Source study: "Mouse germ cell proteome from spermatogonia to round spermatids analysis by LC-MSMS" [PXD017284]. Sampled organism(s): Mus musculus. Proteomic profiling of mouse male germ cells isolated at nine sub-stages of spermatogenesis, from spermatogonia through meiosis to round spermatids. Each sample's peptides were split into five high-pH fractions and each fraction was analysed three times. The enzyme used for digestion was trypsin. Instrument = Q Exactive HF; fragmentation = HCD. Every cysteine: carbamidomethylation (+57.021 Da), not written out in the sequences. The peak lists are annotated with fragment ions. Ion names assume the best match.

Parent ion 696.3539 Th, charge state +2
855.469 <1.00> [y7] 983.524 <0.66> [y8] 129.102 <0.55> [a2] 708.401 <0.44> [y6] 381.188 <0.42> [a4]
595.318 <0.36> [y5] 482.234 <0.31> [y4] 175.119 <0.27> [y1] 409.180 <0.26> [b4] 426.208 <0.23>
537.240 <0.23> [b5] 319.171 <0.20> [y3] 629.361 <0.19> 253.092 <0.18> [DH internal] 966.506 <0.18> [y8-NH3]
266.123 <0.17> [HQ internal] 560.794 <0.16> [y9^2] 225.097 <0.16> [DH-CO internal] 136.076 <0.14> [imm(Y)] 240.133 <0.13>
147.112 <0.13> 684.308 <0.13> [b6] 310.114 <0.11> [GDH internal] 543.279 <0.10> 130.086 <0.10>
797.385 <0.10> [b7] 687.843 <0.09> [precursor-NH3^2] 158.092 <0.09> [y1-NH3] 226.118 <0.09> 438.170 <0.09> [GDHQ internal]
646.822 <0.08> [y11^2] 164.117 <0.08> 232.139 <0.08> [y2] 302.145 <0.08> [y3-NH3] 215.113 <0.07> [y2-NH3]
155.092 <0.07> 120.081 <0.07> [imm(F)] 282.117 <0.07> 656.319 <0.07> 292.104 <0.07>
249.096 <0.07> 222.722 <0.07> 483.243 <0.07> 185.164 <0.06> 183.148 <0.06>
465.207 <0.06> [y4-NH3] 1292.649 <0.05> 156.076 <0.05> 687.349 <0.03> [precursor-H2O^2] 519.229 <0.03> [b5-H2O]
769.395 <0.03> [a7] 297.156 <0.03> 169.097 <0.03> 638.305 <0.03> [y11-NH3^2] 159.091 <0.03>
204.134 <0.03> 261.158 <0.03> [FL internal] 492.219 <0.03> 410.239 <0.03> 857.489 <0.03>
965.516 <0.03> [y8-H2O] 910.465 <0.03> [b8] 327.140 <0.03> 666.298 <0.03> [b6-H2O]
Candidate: VGDHQFLLYSGR, probability 0.99
Modified residues: none
Chemical formula: C63H94N18O18
Theoretical neutral mass: 1390.6993 Da
Precursor mass error: -4.4 ppm
Bond coverage: 10 of 11
Protein's organism: Mus musculus